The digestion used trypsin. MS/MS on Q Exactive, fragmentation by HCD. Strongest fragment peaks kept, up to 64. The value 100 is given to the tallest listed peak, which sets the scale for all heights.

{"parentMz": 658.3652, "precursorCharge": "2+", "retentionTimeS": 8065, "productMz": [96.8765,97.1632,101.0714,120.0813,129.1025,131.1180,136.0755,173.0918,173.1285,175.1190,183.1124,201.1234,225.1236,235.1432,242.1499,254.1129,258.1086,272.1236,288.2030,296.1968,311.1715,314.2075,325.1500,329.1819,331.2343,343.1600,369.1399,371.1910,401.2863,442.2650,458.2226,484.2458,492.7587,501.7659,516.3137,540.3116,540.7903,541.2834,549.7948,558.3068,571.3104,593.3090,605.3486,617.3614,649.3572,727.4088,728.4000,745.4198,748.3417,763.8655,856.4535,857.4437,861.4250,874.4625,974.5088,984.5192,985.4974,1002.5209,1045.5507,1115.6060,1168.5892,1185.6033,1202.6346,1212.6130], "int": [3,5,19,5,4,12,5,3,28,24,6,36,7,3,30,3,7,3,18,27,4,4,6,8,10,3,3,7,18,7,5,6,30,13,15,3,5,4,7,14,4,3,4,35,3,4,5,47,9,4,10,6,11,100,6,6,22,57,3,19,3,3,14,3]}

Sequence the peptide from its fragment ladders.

Precursor m/z 658.3652, charge 2+, neutral mass 1314.716 Da.

For the y series, read from the C-terminus and start from water plus a proton (19.018):
y1 175.1190: +156.1012 = R
y2 288.2030: +113.0840 = L/I
y3 401.2863: +113.0833 = L/I
y4 516.3137: +115.0274 = D
y5 617.3614: +101.0477 = T
y6 745.4198: +128.0584 = Q
y7 874.4625: +129.0427 = E
y8 1002.5209: +128.0584 = Q
y9 1115.6060: +113.0851 = L/I
y10 1202.6346: +87.0286 = S
Step from the final y ion to the whole peptide (MH+): 113.09 = L/I

For the b series, read from the N-terminus and start from a proton (1.007):
b2 201.1234: +200.1161 = a gap (could be L/I + S, or T + V, in either order)
b3 314.2075: +113.0841 = L/I
b4 442.2650: +128.0575 = Q
b5 571.3104: +129.0454 = E

The peptide assignment is LSLQEQTDIIR, for which the calculated mass is 1314.714 Da. These steps cannot tell L from I.

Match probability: 0.99
Identified fragments:
- y7, 874.46
- y8, 1002.52
- y6, 745.42
- b2, 201.12
- y5, 617.36
- int. LQ, 242.15
- y8-H2O++, 492.76
- a2, 173.13
- b3-H2O, 296.20
- y1, 175.12
- y8-NH3, 985.50
- imm Q, 101.07
- y9, 1115.61
- y3, 401.29
- y2, 288.20
- y4, 516.31
- y10, 1202.63
- y9++, 558.31
- y8++, 501.77
- y7-H2O, 856.45
- int. SLQ, 329.18
- y9-NH3++, 549.79
- int. QE, 258.11
- b4, 442.27
- int. LQE, 371.19
- b2-H2O, 183.11
- y7-NH3, 857.44
- y8-H2O, 984.52
- int. SLQE, 458.22
- y6-NH3, 728.40
- b5, 571.31
- b3, 314.21
- y6-H2O, 727.41
- int. SLQ-H2O, 311.17
- y10-NH3, 1185.60
- prec-H2O++, 649.36
- y10-NH3++, 593.31